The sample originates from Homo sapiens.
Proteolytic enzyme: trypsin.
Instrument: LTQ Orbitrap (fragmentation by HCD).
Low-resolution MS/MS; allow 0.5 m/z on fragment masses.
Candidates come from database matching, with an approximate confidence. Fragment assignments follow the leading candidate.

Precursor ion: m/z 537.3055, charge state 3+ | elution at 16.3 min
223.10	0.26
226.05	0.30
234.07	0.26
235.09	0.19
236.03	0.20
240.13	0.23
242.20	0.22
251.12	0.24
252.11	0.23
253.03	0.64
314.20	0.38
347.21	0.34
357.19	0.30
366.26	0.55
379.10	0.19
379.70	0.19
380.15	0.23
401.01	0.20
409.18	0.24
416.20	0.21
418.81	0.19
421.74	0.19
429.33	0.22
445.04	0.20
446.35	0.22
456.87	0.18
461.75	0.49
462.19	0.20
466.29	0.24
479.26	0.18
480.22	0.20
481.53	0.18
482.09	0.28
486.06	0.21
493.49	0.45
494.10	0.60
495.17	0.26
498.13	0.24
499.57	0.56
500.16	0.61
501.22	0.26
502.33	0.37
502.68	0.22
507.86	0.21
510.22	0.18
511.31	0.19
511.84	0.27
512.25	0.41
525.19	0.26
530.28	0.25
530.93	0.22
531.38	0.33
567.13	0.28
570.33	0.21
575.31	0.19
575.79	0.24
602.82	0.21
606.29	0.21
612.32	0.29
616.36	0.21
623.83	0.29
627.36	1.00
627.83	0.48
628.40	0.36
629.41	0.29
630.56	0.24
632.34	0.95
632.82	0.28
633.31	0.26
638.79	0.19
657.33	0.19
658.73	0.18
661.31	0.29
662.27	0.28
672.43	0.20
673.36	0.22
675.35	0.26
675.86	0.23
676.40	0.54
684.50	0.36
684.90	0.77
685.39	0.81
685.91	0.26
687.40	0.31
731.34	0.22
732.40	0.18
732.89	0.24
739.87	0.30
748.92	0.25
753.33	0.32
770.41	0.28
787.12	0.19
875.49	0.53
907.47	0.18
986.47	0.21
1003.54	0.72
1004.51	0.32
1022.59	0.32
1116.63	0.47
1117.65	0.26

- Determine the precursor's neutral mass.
  Using (m/z − 1.00728) × 3, the mass is 1608.895 Da.

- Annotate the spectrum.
  y2+ 234.07, y3+ 347.21, y4+ 462.19, y5+ 575.31, y6+ 731.34, y6++ 366.26, y8+ 875.49, y9+ 1003.54, y9++ 502.33, y10+ 1116.63, y11++ 627.36, y12++ 684.90, y13++ 748.92, y13+++ 499.57, b2+ 242.20, b3+ 357.19, b11++ 632.34, a4+ 466.29, p-H2O+++ 531.38, y9+ 13C 1004.51, y10+ 13C 1117.65

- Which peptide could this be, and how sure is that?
  IKDHLQSGRLDLSK 0.99

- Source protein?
  ATP-dependent RNA helicase DDX50 (DDX50, Q9BQ39), residues 270 to 283.

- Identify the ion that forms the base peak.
  The signal at m/z 627.36 corresponds to y11++, namely the last 11 residues (HLQSGRLDLSK), charge 2+.

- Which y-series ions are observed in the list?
  y2, y3, y4, y5, y6, y8, y9, y10, y11, y12 and y13.